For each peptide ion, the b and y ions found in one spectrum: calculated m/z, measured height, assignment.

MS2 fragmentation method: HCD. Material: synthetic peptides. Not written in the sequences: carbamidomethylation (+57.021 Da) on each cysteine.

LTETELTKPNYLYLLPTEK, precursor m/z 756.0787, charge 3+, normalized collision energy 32
<pre>
147.11:6 = y1
215.14:33 = b2
276.16:9 = y2
344.18:11 = b3
377.20:6 = y3
445.23:10 = b4
474.26:100 = y4
574.27:8 = b5
587.34:27 = y5
645.83:2 = b11 2+
675.87:5 = y11 2+
687.36:2 = b6
700.42:18 = y6
739.92:8 = y12 2+
790.44:5 = y13 2+
846.98:6 = y14 2+
863.49:27 = y7
911.50:6 = y15 2+
962.03:11 = y16 2+
976.57:8 = y8
1026.55:10 = y17 2+
1077.07:6 = y18 2+
1139.63:3 = y9
1253.68:3 = y10
1290.66:2 = b11
1350.73:30 = y11
1403.74:1 = b12
1478.83:3 = y12
1579.87:4 = y13
</pre>

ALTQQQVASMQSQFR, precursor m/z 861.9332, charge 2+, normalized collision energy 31
<pre>
175.12:8 = y1
185.13:16 = b2
286.18:6 = b3
322.19:7 = y2
414.23:6 = b4
450.25:5 = y3
537.28:17 = y4
542.29:7 = b5
665.34:18 = y5
670.35:6 = b6
769.42:5 = b7
796.38:19 = y6
840.46:1 = b8
883.41:52 = y7
954.45:100 = y8
1053.51:54 = y9
1181.57:48 = y10
1309.63:32 = y11
1437.69:4 = y12
1538.74:1 = y13
</pre>

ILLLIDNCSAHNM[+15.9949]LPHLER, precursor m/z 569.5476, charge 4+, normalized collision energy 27
<pre>
175.12:2 = y1
227.18:91 = b2
326.18:4 = y5 2+
340.26:25 = b3
453.34:3 = b4
513.26:4 = y8 2+
532.25:10 = y13 3+
570.59:28 = y14 3+
581.79:8 = y9 2+
608.28:99 = y15 3+
617.31:3 = y10 2+
645.98:60 = y16 3+
651.36:21 = y5
660.83:8 = y11 2+
683.67:51 = y17 3+
701.02:3 = b18 3+
721.37:8 = y18 3+
740.84:13 = y12 2+
797.86:26 = y13 2+
855.38:100 = y14 2+
911.92:83 = y15 2+
968.46:15 = y16 2+
1025.52:3 = y8
</pre>

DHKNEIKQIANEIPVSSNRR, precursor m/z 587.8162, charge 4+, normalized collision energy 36
<pre>
175.12:58 = y1
253.09:50 = b2
408.23:43 = y7 2+
464.77:27 = y8 2+
529.29:23 = y9 2+
532.30:13 = y4
586.31:60 = y10 2+
619.33:10 = y5
621.83:100 = y11 2+
678.37:65 = y12 2+
699.39:10 = y18 3+
737.36:20 = b6
742.40:65 = y13 2+
806.45:24 = y14 2+
815.45:18 = y7
</pre>

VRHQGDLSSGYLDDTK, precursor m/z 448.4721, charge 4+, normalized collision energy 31
<pre>
147.11:35 = y1
248.16:74 = y2
256.18:4 = b2
289.66:4 = b5 2+
296.15:13 = y5 2+
347.17:100 = b6 2+
363.19:26 = y3
393.24:12 = b3
403.72:40 = b7 2+
447.23:26 = b8 2+
478.21:89 = y4
490.75:11 = b9 2+
519.26:46 = b10 2+
521.29:10 = b4
549.77:25 = y10 2+
591.30:82 = y5
693.34:44 = b6
754.36:11 = y6
806.43:18 = b7
811.38:5 = y7
1037.51:35 = b10
</pre>

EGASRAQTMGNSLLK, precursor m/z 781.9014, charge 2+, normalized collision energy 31
<pre>
147.11:80 = y1
187.07:6 = b2
258.11:3 = b3
260.20:93 = y2
373.28:16 = y3
401.20:3 = b8 2+
460.31:18 = y4
466.72:3 = b9 2+
495.23:5 = b10 2+
501.24:15 = b5
552.25:20 = b11 2+
572.28:10 = b6
574.36:4 = y5
595.76:100 = b12 2+
631.38:19 = y6
652.31:11 = b13 2+
653.35:16 = y12 2+
688.87:4 = y13 2+
700.34:35 = b7
708.85:9 = b14 2+
717.38:54 = y14 2+
762.42:12 = y7
801.38:18 = b8
863.47:14 = y8
932.43:31 = b9
989.45:22 = b10
991.52:9 = y9
1062.56:10 = y10
1103.49:25 = b11
1190.52:58 = b12
1303.61:80 = b13
1416.69:58 = b14
</pre>